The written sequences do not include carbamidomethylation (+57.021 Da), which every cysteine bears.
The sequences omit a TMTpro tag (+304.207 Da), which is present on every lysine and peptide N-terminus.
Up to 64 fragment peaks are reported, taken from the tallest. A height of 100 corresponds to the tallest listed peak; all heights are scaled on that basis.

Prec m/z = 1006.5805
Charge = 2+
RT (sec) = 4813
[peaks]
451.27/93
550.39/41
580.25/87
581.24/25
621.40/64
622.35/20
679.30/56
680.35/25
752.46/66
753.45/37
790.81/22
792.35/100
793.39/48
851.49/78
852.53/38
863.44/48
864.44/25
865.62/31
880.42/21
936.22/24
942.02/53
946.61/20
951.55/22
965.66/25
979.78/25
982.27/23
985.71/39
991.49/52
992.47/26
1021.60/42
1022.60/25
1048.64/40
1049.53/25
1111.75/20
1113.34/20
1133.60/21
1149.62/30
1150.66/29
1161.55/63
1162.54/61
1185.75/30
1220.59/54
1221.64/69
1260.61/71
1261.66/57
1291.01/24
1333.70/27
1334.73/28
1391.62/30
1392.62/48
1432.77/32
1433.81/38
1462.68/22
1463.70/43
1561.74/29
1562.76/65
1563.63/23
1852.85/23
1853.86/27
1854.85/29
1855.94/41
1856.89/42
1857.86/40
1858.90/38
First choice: CDVIAQGIVMAVK
Estimated confidence: very strong
Other possibilities: none found
PTMs: only the fixed ones
Formula: C76[13C]14H156N18[15N]4O24S2
Calculated monoisotopic mass: 2011.1455 Da
Precursor error: +0.5 ppm
Matched intensity: 61%
Cleavages seen: 11 of 12
Protein match: Succinate--CoA ligase [ADP-forming] subunit beta, mitochondrial (SUCLA2, Q9P2R7)
Protein's organism: Homo sapiens
Observed mass: 2011.146 Da
Identified fragments: 451.27 is y1, 550.39 is y2, 580.25 is b2, 581.24 is b2 iso1, 621.40 is y3, 622.35 is y3 iso1, 679.30 is b3, 680.35 is b3 iso1, 752.46 is y4, 753.45 is y4 iso1, 792.35 is b4, 793.39 is b4 iso1, 851.49 is y5, 852.53 is y5 iso1, 863.44 is b5, 864.44 is b5 iso1, 946.61 is y6-H2O, 991.49 is b6, 992.47 is b6 iso1, 1021.60 is y7, 1022.60 is y7 iso1, 1048.64 is b7, 1049.53 is b7 iso1, 1133.60 is a8, 1149.62 is y8, 1161.55 is b8, 1220.59 is y9, 1260.61 is b9, 1261.66 is b9 iso1, 1333.70 is y10, 1334.73 is y10 iso1, 1391.62 is b10, 1432.77 is y11, 1462.68 is b11, 1561.74 is b12

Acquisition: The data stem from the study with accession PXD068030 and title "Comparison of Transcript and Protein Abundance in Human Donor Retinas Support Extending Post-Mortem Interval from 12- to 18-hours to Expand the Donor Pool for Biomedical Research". Sample from Homo sapiens. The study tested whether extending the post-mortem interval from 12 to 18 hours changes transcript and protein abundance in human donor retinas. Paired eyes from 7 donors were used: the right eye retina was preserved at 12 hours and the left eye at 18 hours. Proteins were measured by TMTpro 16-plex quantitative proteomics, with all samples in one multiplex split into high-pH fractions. The sample was digested using trypsin. Note that the data were acquired on Orbitrap Eclipse with CID fragmentation. Fragments were measured at unit resolution, so match them within 0.5 m/z.